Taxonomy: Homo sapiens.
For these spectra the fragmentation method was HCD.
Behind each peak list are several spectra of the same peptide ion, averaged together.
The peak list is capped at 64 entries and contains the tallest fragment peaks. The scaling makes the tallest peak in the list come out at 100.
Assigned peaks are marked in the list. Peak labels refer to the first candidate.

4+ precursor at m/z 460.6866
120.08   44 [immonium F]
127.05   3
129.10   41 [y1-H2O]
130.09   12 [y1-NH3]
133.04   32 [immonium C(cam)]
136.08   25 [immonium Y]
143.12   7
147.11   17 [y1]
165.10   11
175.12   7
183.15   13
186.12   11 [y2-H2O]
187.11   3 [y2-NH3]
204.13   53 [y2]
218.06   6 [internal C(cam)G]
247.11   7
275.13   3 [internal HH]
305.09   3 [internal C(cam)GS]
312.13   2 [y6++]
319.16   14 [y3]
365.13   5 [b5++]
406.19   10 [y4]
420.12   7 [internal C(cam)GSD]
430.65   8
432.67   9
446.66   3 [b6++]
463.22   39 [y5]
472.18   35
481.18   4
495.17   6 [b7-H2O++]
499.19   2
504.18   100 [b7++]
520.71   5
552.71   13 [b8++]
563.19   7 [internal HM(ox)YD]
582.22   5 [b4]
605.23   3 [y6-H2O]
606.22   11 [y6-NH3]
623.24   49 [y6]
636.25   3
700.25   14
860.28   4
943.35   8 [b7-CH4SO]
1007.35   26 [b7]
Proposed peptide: FC(cam)HHM(ox)YDPIC(cam)GSDGK (0.99)
Modified residues: carbamidomethylation on C2, oxidation on M5 and carbamidomethylation on C10
Calculated monoisotopic mass: 1838.7175 Da
Intensity explained: 81%
Bonds covered: 11 of 14
Protein: Serine protease inhibitor Kazal-type 9 (SPINK9, Q5DT21)
Position in protein: 45-59
Protein's organism: Homo sapiens
Stretches of unproven order: F1-H4